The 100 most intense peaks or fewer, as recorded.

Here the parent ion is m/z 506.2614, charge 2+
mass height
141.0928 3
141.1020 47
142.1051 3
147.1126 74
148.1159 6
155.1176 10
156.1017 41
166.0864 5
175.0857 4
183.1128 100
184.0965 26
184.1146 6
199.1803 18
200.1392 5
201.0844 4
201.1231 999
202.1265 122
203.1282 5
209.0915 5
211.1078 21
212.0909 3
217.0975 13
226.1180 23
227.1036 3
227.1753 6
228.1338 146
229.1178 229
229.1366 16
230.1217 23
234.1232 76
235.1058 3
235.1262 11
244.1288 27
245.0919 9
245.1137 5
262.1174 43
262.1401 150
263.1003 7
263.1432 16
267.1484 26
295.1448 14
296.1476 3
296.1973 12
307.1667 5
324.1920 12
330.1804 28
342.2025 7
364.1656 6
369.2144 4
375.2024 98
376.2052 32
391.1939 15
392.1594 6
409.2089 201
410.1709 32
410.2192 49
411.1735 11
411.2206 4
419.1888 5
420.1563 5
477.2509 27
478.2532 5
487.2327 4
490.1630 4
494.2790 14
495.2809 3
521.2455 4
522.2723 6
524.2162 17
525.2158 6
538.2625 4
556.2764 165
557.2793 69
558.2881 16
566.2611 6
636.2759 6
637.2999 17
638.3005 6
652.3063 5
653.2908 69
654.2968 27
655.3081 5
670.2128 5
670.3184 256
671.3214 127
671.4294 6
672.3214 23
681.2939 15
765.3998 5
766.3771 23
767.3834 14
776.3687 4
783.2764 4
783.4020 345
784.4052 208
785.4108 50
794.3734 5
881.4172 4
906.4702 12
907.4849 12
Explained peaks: 147.1126: y1 +K; 262.1401: y2 +D; 409.2089: y3 +F; 556.2764: y4 +F; 670.3184: y5 +N; 783.4020: y6 +L; 229.1178: b2 +DL; 342.2025: b3 +L; 244.1288: y2-H2O; 245.1137: y2-NH3; 391.1939: y3-H2O; 538.2625: y4-H2O; 652.3063: y5-H2O; 653.2908: y5-NH3; 766.3771: y6-NH3; 211.1078: b2-H2O; 324.1920: b3-H2O; 201.1231: a2; 199.1803: int. LL-CO; 200.1392: int. LN-CO; 227.1753: int. LL; 228.1338: int. LN; 234.1232: int. NF-CO; 235.1058: int. FD-CO; 262.1174: int. NF; 263.1003: int. FD; 267.1484: int. FF-CO; 295.1448: int. FF; 375.2024: int. LNF; 410.1709: int. FFD; 522.2723: int. LNFF; 524.2162: int. NFFD; 148.1159: y1 M+1; 202.1265: a2 M+1; 203.1282: a2 M+2; 229.1366: int. LN M+1; 230.1217: b2 M+1; 235.1262: int. NF-CO M+1; 263.1432: y2 M+1; 296.1476: int. FF M+1; 376.2052: int. LNF M+1; 411.1735: int. FFD M+1; 525.2158: int. NFFD M+1; 557.2793: y4 M+1; 558.2881: y4 M+2; 654.2968: y5-NH3 M+1; 671.3214: y5 M+1; 672.3214: y5 M+2; 767.3834: y6-NH3 M+1; 784.4052: y6 M+1; 785.4108: y6 M+2
Ranking: {"DLLNFFDK": 0.99}
Molecular formula: C48H70N10O14; Backbone bonds with an ion: 6 of 7; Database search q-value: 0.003; Source protein: DNA-directed RNA polymerase subunit beta' (rpoC, Q6MJ10); Taxon: Bdellovibrio bacteriovorus; Measured neutral mass: 1010.508 Da

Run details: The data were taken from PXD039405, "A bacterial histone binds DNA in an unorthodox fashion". Experimental condition: organism: Bdellovibrio bacteriovorus; material: cells; extract: whole cell extract; method: Q Exactive, HCD, 120 min gradient. The digestion used trypsin. The data were collected using HCD fragmentation.